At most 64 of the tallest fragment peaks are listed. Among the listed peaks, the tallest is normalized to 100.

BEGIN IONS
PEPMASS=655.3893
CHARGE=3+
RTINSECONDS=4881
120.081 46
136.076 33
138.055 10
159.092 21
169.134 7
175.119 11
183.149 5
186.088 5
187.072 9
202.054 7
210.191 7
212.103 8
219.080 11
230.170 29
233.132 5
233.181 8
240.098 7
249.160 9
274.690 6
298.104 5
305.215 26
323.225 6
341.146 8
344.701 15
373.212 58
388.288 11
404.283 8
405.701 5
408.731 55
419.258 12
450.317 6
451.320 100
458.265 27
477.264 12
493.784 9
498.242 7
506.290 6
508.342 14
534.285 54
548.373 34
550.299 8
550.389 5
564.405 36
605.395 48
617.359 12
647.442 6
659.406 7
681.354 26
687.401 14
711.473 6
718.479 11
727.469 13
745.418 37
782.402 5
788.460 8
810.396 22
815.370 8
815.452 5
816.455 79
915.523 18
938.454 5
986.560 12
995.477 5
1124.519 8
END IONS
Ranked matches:
* (+304.21)-PTGGAGAVAM(+15.99)LIGPK(+304.21) [confident]
Mods: a TMTpro tag on the N-terminus, oxidation on M10 and a TMTpro tag on K15 | Chemical formula: C75[13C]14H152N18[15N]4O24S | Calculated monoisotopic mass: 1963.1422 Da | Share of listed intensity explained: 35% | Bonds covered: 9 of 14 | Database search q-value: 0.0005 | Taxon: Rattus norvegicus
Annotated peaks: 186.088 is int GGA | 274.690 is y2++ | 305.215 is tag ion | 451.320 is y1+ | 548.373 is y2+ | 605.395 is y3+ | 617.359 is b4+ | 718.479 is y4+ | 745.418 is b6+ | 788.460 is a7+ | 816.455 is b7+ | 915.523 is b8+ | 986.560 is b9+

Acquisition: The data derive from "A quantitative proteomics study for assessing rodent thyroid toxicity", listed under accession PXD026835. The sample derives from Rattus norvegicus. Conditions of this sample: strain: Wistar (RjHan:WI), male; material: liver; fraction: 1. Proteolysis: trypsin. Mass spectrometer: Q Exactive HF. Fragmentation method: HCD.